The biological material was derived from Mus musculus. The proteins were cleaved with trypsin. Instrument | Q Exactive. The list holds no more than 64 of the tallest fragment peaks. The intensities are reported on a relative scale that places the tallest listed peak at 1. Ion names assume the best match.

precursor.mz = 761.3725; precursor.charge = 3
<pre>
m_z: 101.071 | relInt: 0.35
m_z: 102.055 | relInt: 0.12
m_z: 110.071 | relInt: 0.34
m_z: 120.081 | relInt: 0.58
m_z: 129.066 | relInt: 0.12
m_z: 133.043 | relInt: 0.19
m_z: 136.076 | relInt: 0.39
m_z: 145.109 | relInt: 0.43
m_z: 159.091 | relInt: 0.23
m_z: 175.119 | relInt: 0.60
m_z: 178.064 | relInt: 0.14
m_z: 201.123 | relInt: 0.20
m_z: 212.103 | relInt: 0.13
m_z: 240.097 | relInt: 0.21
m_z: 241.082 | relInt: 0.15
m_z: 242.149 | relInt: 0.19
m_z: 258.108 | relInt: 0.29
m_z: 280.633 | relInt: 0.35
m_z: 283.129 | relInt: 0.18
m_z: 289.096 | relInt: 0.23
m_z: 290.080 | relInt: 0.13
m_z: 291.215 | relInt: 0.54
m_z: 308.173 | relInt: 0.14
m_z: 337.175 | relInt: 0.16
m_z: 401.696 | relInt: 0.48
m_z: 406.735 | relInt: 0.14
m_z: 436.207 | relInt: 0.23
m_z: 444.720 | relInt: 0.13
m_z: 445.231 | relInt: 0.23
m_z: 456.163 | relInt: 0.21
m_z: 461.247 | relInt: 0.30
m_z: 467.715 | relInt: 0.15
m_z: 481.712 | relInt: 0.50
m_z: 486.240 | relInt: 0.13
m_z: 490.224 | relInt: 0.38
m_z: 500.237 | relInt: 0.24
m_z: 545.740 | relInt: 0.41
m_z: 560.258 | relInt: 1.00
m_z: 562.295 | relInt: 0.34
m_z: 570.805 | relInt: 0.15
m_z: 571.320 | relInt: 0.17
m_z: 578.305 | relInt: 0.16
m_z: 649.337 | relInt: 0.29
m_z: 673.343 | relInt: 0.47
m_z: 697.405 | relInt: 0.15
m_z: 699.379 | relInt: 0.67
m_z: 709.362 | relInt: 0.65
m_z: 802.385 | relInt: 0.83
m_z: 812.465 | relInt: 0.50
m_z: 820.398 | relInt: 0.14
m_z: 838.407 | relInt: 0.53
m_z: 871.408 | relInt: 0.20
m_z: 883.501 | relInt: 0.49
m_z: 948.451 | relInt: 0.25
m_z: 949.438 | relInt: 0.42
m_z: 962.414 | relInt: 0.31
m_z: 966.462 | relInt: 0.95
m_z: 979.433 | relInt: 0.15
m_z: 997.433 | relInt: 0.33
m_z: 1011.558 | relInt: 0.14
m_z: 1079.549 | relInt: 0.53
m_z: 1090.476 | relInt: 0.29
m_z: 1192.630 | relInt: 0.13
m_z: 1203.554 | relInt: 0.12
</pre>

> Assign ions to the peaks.
560.26 b3+, 966.46 y8+, 802.39 b5+, 709.36 y6+, 175.12 y1+, 120.08 Imm-F, 838.41 y7+, 1079.55 y9+, 481.71 b6++, 401.70 b5++, 673.34 b4+, 145.11 tag ion, 949.44 y8-NH3+, 545.74 b7++, 136.08 Imm-Y, 101.07 Imm-Q, 280.63 b3++, 110.07 Imm-H, 562.30 y5+, 962.41 b6+, 461.25 y4+, 1090.48 b7+, 258.11 internal-QE, 948.45 y8-H2O+, 289.10 internal-C[Carbamidomethyl]Q, 445.23 b2+, 240.10 internal-QE-H2O, 242.15 internal-QL, 133.04 Imm-C(cam), 337.18 b4++, 820.40 y7-H2O+, 308.17 b1+, 290.08 internal-EC[Carbamidomethyl], 1192.63 y10+, 1203.55 b8+, 102.06 Imm-E

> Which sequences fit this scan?
[iTRAQ4plex]-YHDLEC[Carbamidomethyl]QLIQEFTSAQR
Certainty: firm
Runners-up: none found

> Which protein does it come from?
Exocyst complex component 5 (Exoc5, Q3TPX4), residues 189 to 205.

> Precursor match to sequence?
Compared with the calculated m/z (761.3712), the error amounts to +1.6 ppm.

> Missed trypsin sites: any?
None.

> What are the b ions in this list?
b1, b2, b3, b4, b5, b6, b7 and b8.